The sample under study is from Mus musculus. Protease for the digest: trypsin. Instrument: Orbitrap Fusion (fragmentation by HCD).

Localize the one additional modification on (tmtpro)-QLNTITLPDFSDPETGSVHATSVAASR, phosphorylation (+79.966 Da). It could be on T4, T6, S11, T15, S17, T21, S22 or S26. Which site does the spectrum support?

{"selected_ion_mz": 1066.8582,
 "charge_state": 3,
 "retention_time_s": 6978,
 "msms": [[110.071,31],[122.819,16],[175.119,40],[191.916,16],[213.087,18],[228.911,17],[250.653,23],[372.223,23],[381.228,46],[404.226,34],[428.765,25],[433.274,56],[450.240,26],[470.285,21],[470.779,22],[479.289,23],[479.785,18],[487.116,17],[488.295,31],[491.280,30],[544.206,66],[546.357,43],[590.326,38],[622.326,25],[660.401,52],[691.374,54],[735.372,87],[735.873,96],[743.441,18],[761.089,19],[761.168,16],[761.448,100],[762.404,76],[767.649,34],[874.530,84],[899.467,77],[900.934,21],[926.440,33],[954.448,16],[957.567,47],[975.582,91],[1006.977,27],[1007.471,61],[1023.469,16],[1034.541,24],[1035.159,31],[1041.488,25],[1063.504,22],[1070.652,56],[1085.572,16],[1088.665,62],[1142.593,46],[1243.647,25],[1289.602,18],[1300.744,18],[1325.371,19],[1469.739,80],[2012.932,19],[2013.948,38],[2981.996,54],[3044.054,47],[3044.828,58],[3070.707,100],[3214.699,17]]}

The modification is located at S11, i.e. (tmtpro)-QLNTITLPDFS(ph)DPETGSVHATSVAASR. Ion(s) y(13)++ at 622.326, y(15)++ at 735.372 and y(15) at 1469.739: match for S11, no match for T15. The signal assigned to b(6) at 975.582, b(7) at 1088.665 and b(9) at 1300.744 is compatible with S11 and not with T6. Looking at y(15)++ at 735.372, y(12) at 1142.593 and y(15) at 1469.739, the match is with S11, not with S17.

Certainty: 99%
Ions assigned:
* 175.12 = y(1) +R
* 404.23 = y(4) +AAS
* 590.33 = y(6) +SV
* 691.37 = y(7) +T
* 762.40 = y(8) +A
* 899.47 = y(9) +H
* 450.24 = y(9)++
* 1085.57 = y(11) +SV
* 1142.59 = y(12) +G
* 1243.65 = y(13) +T
* 622.33 = y(13)++
* 1469.74 = y(15) +PE
* 735.37 = y(15)++
* 433.27 = b(1) +(tmtpro)-Q
* 546.36 = b(2) +L
* 660.40 = b(3) +N
* 761.45 = b(4) +T
* 874.53 = b(5) +I
* 975.58 = b(6) +T
* 1088.67 = b(7) +L
* 1300.74 = b(9) +PD
* 900.93 = y(18)-H3PO4++
* 2012.93 = y(20)-H3PO4
* 1006.98 = y(20)-H3PO4++
* 1063.50 = y(21)-H3PO4++
* 743.44 = b(4)-H2O
* 957.57 = b(6)-H2O
* 1070.65 = b(7)-H2O
* 213.09 = internal PD
* 110.07 = Imm-H
* 735.87 = y(15)++ isotope
* 1007.47 = y(20)-H3PO4++ isotope
* 2013.95 = y(20)-H3PO4 isotope